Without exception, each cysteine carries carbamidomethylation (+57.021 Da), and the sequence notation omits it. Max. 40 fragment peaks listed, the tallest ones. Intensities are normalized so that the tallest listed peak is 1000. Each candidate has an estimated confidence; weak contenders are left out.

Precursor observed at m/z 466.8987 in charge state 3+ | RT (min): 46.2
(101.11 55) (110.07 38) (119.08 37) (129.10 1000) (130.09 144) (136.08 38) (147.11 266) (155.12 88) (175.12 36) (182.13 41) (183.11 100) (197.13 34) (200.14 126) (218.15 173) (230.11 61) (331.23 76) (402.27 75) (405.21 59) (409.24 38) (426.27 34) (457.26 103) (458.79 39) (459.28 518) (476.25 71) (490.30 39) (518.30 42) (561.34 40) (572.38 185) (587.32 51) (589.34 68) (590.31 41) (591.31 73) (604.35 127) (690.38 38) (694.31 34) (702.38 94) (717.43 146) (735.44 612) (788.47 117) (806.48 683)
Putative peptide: AQEQSDHALMLR
Estimated confidence: 0.55
Not ruled out: EKFRTMESNQK as its M+1 isotope, probability 0.10
Explained peaks, assuming the first:
110.07  imm H
175.12  y1
Looks chimeric with: KAYGLALAK (2+), giving y1 147.11, b2 200.14, y2 218.15, y3 331.23, y4 402.27, y6 572.38, b6 604.35, b7 717.43, y7 735.44, b8 788.47, y8 806.48

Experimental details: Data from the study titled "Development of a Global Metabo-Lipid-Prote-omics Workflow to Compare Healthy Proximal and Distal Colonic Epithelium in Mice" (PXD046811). The sample was taken from Mus musculus. The sample: genotype: wild type; health: healthy. The peptides result from digestion with trypsin. The spectra come from Q Exactive HF-X, and fragmentation was by HCD.